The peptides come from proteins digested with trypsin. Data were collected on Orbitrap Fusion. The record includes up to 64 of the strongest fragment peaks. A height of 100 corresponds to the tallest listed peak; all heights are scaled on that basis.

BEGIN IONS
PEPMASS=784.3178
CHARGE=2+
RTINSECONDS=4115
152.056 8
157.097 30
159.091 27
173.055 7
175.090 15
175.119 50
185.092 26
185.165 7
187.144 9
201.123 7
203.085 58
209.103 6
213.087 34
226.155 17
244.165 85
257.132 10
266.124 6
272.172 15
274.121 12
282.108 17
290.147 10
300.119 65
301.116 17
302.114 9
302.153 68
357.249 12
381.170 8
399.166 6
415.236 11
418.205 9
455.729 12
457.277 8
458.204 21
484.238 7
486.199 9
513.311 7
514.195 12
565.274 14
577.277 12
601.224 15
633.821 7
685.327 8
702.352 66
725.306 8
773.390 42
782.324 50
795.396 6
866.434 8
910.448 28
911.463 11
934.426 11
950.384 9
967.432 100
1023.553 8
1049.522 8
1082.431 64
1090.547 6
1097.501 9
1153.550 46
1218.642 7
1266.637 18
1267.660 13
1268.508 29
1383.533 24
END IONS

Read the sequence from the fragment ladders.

The precursor ion at m/z 784.3178 carries charge 2+, so its neutral mass is 1566.621 Da.

y series (read from the C-terminus; start 19.018, water plus a proton):
y1 175.119: +156.101 = R
y2 290.147: +115.028 = D
y3 418.205: +128.058 = Q
y4 565.274: +147.069 = F
y5 725.306: +160.032 = C(+57.02)
y6 782.324: +57.018 = G
y 1082.431: +300.107 = maybe H + Y, or N + W; order not shown
y 1268.508: +186.077 = W
y 1383.533: +115.025 = D
From the last y ion to the whole peptide (MH+): 184.10 = maybe P + S; order not shown

b ions in order from the N-terminus, measured from a proton (1.007):
b2 185.092: +184.085 = maybe P + S; order not shown
b3 300.119: +115.027 = D
b4 486.199: +186.080 = W
b5 601.224: +115.025 = D

Across the two ladders, b 601.224 to the complement of y 782.324: 185.09 = maybe A + N, or G + Q; order not shown

The steps fix [184.085]DWD[185.09]GC(+57.02)FQDR, where a mass stands for residues that they leave open.

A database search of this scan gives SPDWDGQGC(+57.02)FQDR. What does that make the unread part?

184.085 Da is SP, whose residues add up to 184.085.
185.09 Da is GQ, whose residues add up to 185.080.
Total: 1566.616 Da calculated, 1566.621 Da from the precursor.

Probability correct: 0.99
Assignments: a2+ (157.10); imm(W) (159.09); y1+ (175.12); b2+ (185.09); b3-H2O+ (282.11); y2+ (290.15); b3+ (300.12); internal DGQ (301.12); internal PDW (399.17); y3+ (418.21); a4+ (458.20); b4+ (486.20); internal PDWD (514.20); y4+ (565.27); b5+ (601.22); y5+ (725.31); y6+ (782.32); y8-NH3+ (950.38); y9+ (1082.43); y10+ (1268.51); y11+ (1383.53)
Another precursor seems to contribute: AMVLWGHAPNSQTR, charge 2, m/z 784.39; its peaks: b2+ (203.09); b3+ (302.15); b4+ (415.24); y6+ (702.35); y7+ (773.39); b7+ (795.40); b8+ (866.43); y8+ (910.45); y10+ (1153.55); y11+ (1266.64)